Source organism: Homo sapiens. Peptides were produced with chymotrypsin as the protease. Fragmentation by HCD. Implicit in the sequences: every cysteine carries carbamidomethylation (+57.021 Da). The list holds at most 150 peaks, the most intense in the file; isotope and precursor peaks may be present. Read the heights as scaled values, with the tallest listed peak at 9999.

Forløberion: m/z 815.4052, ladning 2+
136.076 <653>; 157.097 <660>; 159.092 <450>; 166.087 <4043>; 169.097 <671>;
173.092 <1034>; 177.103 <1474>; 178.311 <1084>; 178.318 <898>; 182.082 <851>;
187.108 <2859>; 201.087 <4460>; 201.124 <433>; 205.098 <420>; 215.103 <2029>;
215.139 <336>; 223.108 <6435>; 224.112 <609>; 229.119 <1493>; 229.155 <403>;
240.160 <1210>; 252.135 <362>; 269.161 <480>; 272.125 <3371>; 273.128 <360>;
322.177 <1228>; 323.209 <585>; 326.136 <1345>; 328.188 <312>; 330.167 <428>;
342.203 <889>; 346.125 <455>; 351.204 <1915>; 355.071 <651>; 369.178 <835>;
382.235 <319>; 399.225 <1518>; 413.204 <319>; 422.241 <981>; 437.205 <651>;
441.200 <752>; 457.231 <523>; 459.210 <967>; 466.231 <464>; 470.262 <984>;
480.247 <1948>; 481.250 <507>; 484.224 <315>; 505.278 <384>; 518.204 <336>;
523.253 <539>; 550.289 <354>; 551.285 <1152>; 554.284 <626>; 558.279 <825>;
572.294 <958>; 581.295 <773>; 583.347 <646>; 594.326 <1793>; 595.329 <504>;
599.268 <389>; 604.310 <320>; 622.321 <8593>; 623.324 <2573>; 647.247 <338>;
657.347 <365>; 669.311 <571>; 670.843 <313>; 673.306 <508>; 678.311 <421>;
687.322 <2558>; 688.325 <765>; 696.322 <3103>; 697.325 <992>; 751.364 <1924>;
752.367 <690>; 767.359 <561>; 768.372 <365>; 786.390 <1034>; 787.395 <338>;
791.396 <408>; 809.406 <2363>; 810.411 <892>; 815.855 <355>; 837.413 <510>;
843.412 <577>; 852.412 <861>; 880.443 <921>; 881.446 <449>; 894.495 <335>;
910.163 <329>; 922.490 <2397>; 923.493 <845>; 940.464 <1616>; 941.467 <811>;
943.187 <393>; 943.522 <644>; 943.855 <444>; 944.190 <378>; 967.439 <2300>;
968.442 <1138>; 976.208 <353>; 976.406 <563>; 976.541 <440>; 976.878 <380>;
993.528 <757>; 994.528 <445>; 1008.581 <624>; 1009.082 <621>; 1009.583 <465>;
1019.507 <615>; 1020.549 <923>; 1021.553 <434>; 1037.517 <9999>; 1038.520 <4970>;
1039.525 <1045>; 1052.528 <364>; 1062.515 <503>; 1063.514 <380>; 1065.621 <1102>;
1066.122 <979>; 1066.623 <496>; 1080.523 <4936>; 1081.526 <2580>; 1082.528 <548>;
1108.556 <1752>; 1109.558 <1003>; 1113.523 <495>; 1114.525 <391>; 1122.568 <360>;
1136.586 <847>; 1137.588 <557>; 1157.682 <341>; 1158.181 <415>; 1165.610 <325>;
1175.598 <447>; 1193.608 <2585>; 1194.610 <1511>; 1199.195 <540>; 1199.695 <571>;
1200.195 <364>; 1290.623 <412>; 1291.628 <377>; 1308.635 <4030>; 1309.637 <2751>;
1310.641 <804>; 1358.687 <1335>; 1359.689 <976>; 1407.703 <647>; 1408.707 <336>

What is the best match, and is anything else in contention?
#1 AEAPPGVETDLIDVGF | 99%

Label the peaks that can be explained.
| m/z | ion |
|---|---|
| 166.09 | y1 |
| 223.11 | y2 |
| 322.18 | y3 |
| 437.21 | y4 |
| 550.29 | y5 |
| 1358.69 | y13 |
| 201.09 | b2 |
| 272.13 | b3 |
| 369.18 | b4 |
| 466.23 | b5 |
| 523.25 | b6 |
| 622.32 | b7 |
| 751.36 | b8 |
| 852.41 | b9 |
| 967.44 | b10 |
| 1080.52 | b11 |
| 1193.61 | b12 |
| 1308.64 | b13 |
| 1407.70 | b14 |
| 205.10 | y2-H2O |
| 604.31 | b7-H2O |
| 1062.52 | b11-H2O |
| 1175.60 | b12-H2O |
| 1290.62 | b13-H2O |
| 173.09 | a2 |
| 594.33 | a7 |
| 1052.53 | a11 |
| 1165.61 | a12 |
| 252.14 | int. PPG |
| 328.19 | int. IDV |
| 330.17 | int. VET |
| 342.20 | int. DLI |
| 346.13 | int. ETD |
| 351.20 | int. PPGV |
| 457.23 | int. DLID |
| 459.21 | int. ETDL |
| 480.25 | int. PPGVE |
| 581.30 | int. PPGVET |
| 599.27 | int. PGVETD |
| 224.11 | y2 iso1 |
| 273.13 | b3 iso1 |
| 481.25 | int. PPGVE iso1 |
| 595.33 | a7 iso1 |
| 623.32 | b7 iso1 |
| 752.37 | b8 iso1 |
| 968.44 | b10 iso1 |
| 1063.51 | b11-H2O iso1 |
| 1081.53 | b11 iso1 |
| 1082.53 | b11 iso2 |
| 1194.61 | b12 iso1 |
| 1291.63 | b13-H2O iso1 |
| 1309.64 | b13 iso1 |
| 1310.64 | b13 iso2 |
| 1359.69 | y13 iso1 |
| 1408.71 | b14 iso1 |